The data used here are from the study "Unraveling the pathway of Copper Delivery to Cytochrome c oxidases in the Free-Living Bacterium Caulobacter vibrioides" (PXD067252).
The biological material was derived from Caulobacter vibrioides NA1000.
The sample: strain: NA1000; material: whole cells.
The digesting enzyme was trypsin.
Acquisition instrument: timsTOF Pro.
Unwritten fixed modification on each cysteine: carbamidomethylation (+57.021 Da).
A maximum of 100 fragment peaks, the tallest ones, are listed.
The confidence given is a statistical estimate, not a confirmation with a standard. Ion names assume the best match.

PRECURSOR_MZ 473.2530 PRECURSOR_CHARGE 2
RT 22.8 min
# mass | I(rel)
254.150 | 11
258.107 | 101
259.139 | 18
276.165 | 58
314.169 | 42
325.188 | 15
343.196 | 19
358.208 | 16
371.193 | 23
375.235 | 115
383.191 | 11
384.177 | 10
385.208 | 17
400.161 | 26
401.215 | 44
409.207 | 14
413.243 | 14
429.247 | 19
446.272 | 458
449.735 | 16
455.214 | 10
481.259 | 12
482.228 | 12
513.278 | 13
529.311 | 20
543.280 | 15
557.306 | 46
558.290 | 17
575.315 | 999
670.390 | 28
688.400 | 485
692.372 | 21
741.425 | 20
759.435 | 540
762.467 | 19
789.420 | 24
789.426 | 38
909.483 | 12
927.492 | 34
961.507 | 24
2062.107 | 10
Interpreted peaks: 258.107 -> b3+, 259.139 -> y2-NH3+, 276.165 -> y2+, 314.169 -> internal EAL, 343.196 -> a4+, 358.208 -> y3-NH3+, 371.193 -> b4+, 375.235 -> y3+, 385.208 -> internal ALEA, 429.247 -> y4-NH3+, 446.272 -> y4+, 482.228 -> b5-H2O+, 557.306 -> y5-H2O+, 558.290 -> y5-NH3+, 575.315 -> y5+, 670.390 -> y6-H2O+, 688.400 -> y6+, 741.425 -> y7-H2O+, 759.435 -> y7+
Top hit: GEALEAVTR
Confidence in the match: 99%
Runners-up: n/a
Modifications: none
Share of listed intensity explained: 88%
Observed mass: 944.491 Da
Stretches of unproven order: G1-E2, T8-R9